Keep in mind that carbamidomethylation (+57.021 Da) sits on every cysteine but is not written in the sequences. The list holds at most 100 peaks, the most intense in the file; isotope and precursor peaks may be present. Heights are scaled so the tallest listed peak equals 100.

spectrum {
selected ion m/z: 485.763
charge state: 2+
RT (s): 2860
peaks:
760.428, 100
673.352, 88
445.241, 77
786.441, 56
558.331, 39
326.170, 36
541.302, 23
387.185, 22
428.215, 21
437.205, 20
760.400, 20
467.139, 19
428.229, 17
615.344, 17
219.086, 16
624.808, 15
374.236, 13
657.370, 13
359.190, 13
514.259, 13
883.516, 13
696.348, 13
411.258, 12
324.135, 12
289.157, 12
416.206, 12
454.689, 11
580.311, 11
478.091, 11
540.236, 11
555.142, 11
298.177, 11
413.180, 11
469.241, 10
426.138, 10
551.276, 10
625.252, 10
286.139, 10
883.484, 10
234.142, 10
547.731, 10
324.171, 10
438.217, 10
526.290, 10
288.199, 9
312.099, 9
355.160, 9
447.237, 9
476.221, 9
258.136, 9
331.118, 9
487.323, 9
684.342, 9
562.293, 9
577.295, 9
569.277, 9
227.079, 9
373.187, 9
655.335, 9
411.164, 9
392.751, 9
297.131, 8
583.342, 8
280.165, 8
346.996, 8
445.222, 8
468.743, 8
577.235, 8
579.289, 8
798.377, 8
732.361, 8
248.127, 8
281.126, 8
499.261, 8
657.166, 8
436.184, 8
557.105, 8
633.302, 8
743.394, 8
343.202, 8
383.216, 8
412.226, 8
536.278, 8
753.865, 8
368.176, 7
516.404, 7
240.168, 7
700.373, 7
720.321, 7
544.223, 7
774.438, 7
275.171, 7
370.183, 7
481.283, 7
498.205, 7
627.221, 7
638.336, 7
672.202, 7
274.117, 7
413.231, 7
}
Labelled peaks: 234.142 = y(2); 280.165 = b(3)-18; 298.177 = b(3); 326.170 = int PID; 428.215 = y(4)-17; 445.241 = y(4); 526.290 = b(5); 541.302 = y(5)-17; 558.331 = y(5); 655.335 = y(6)-18; 673.352 = y(6); 786.441 = y(7); 883.484 = y(8)
Ranked matches:
1. SPIDLPNSK, 99%
PTMs: none | Calculated monoisotopic mass: 969.5131 Da | Matched intensity: 30% | Backbone bonds with an ion: 6 of 8 | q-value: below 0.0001 | From protein: Phospholipid:diacylglycerol acyltransferase (plh1, O94680) | Species: Schizosaccharomyces pombe | Order not shown by the fragments: P6-N7, S8-K9

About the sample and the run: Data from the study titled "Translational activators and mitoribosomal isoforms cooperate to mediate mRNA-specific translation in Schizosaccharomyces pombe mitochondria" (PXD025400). Sample from Schizosaccharomyces pombe 927. Recorded for this sample: material: mitochondria; extract: anti-cMyc immunoprecipitate. Proteins were cut into peptides with trypsin. The instrument was timsTOF Pro.